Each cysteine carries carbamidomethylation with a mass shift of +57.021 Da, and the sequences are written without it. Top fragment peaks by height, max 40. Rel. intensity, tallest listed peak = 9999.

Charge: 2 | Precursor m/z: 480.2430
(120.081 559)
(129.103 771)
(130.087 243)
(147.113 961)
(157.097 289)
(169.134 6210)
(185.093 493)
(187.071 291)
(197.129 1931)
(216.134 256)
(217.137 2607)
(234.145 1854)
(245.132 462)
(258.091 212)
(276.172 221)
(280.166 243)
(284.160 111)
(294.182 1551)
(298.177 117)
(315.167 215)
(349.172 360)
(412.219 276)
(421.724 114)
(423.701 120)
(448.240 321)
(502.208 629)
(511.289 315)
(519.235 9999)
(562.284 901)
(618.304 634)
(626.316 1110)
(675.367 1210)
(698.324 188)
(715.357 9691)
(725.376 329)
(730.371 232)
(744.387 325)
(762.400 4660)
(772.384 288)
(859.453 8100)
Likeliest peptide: LMPVPCSR
Confidence in the match: 0.99
Elemental formula: C40H70N12O11S2 | Monoisotopic mass: 958.4728 Da | Precursor error: -1.5 ppm | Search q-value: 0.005 | Measured neutral mass: 958.471 Da
Peak labels: int PV-CO = 169.134, int PV = 197.129, a2 = 217.137, b2 = 245.132, int PC = 258.091, int PVP = 294.182, y6-H2O 2+ = 349.172, y7 2+ = 423.701, y4-NH3 = 502.208, y4 = 519.235, y5 = 618.304, y6 = 715.357

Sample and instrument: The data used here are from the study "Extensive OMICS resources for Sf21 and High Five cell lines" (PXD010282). The study's record names Spodoptera frugiperda and Trichoplusia ni. Proteins were digested with trypsin. Note that fragments of known charge are reported as if singly charged.